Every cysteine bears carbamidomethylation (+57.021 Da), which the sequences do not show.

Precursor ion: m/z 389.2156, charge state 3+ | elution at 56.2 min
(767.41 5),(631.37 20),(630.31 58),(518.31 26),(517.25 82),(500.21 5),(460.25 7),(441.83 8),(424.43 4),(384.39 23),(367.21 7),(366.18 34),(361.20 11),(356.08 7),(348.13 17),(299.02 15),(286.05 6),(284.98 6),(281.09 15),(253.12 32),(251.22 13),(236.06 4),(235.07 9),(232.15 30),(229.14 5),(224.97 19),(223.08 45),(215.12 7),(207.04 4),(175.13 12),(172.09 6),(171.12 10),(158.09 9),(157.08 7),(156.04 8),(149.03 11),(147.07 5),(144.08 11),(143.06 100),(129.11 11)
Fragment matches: y1 +R (175.13) | y2 +G (232.15) | y3 +E (361.20) | y4 +V (460.25) | y5 +G (517.25) | y6 +L (630.31) | y7 +H (767.41) | y7^2 (384.39) | y8^2 +D (441.83) | b2 +GL (171.12) | y1-NH3 (158.09) | y2-NH3 (215.12) | y5-NH3 (500.21) | a2 (143.06)
Sequence: GLLDHLGVEGR - confident, 99%
PTMs: none | Elemental formula: C50H84N16O16 | Calculated monoisotopic mass: 1164.6251 Da | Explained intensity: 51% | Cleavages seen: 9 of 10 | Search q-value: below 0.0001 | Precursor neutral mass: 1164.625 Da | Stretches of unproven order: G1-L2

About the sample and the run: The sample material stems from Mycolicibacterium smegmatis. Sample conditions: material: whole cells; medium: Middlebrook 7H9; time: mid-exponential phase (OD600 0.8); genotype: nagA deletion mutant. The digesting enzyme was trypsin. Instrument for these spectra: Orbitrap Fusion. Low-resolution MS/MS; allow 0.5 m/z on fragment masses.